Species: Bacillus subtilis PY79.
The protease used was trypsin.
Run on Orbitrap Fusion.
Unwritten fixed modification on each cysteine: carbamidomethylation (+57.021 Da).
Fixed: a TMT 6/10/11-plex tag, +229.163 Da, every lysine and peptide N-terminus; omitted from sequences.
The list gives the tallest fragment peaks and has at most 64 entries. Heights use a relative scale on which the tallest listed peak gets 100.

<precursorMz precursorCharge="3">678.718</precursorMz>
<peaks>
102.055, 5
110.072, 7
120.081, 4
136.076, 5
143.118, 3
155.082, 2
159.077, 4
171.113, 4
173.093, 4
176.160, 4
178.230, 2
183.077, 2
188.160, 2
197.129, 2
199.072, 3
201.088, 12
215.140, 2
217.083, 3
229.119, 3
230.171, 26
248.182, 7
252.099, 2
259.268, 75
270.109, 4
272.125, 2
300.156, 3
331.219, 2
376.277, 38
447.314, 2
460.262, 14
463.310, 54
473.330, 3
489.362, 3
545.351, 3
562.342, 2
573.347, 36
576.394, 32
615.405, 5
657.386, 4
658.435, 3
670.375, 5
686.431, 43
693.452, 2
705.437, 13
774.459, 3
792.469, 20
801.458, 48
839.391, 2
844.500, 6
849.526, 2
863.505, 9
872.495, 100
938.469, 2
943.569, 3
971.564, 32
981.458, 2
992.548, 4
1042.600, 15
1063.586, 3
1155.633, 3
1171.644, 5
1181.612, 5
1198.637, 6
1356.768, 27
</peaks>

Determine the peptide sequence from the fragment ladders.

Precursor: m/z 678.718; charge: 3+; neutral mass: 2033.132 Da.

From a start of water plus a proton (19.018), the y ions read from the C-terminal end:
y1 376.277: +357.259 = K(+229.16)
y2 463.310: +87.033 = S
y3 576.394: +113.084 = L/I
y4 705.437: +129.043 = E
y5 792.469: +87.032 = S
y6 863.505: +71.036 = A
y7 992.548: +129.043 = E
y8 1063.586: +71.038 = A
The last y ion falls 970.55 short of MH+, which corresponds to an unassigned stretch

b ions in order from the N-terminus, measured from a proton (1.007):
b1 331.219: +330.212 = T with the terminal +229.16
b2 460.262: +129.043 = E
b3 573.347: +113.085 = L/I
b4 686.431: +113.084 = L/I
b5 801.458: +115.027 = tentatively D
b6 872.495: +71.037 = A
b7 971.564: +99.069 = V
b8 1042.600: +71.036 = A
b9 1171.644: +129.044 = E

From these steps alone: TELL[gap 115.027]AVAEASELSK. L stands for leucine or isoleucine, which have the same mass.

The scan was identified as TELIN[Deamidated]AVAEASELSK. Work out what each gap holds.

- N[Deamidated]: calculated 115.027, observed 115.027
Its calculated mass is 2033.130 Da, and the precursor gives 2033.132.

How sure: near certain
Interpreted peaks: 102.06: imm E, 143.12: internal-AV-CO, 159.08: internal-AS, 171.11: internal-AV, 173.09: internal-AE-CO, 183.08: internal-AE-H2O, 199.07: internal-SE-H2O, 201.09: internal-AE, 217.08: internal-SE, 229.12: internal-IN[Deamidated], 230.17: cleaved tag, 272.13: internal-AEA, 300.16: internal-IN[Deamidated]A, 331.22: b1, 376.28: y1, 460.26: b2, 463.31: y2, 545.35: a3, 573.35: b3, 576.39: y3, 658.44: a4, 686.43: b4, 705.44: y4, 774.46: y5-H2O, 792.47: y5, 801.46: b5, 844.50: a6, 863.51: y6, 872.50: b6, 943.57: a7, 971.56: b7, 992.55: y7, 1042.60: b8, 1063.59: y8, 1171.64: b9